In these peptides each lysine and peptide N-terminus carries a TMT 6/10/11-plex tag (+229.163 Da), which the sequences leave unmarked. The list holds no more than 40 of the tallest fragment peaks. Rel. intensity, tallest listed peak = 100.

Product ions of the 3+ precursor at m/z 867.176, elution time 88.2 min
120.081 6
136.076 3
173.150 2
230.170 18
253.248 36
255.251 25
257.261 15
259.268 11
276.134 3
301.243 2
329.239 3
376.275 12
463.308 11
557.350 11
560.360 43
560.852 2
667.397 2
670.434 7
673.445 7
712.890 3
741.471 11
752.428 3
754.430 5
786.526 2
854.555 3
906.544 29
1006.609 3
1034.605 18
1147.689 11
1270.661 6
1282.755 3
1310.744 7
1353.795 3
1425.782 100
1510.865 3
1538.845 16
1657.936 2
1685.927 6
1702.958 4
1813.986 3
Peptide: GFKDQIYDIFQLLPSK
Estimated confidence: near certain
Next best: none
PTMs: only the fixed ones
Chemical formula: C115[13C]12H198N23[15N]3O31
Calculated mass: 2598.5030 Da
Intensity explained: 63%
Bond coverage: 11 of 15
Protein match: RNA helicase (KIW84_013648, Q8H1A5)
Observed mass: 2598.506 Da
Fragment assignments: 120.081 F immonium, 136.076 Y immonium, 230.170 intact tag, 276.134 internal FQ, 376.275 y1, 463.308 y2, 560.360 y3, 673.445 y4, 786.526 y5, 906.544 b4, 1006.609 a5, 1034.605 b5, 1147.689 b6, 1282.755 a7, 1310.744 b7, 1425.782 b8, 1657.936 a10, 1685.927 b10, 1813.986 b11

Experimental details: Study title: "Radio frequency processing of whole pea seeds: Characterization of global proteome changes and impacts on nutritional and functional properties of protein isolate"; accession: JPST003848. Species sampled: Lathyrus oleraceus subsp. oleraceus. Experimental condition: material: seed protein isolate. The peptides come from proteins digested with trypsin. Run on Q Exactive.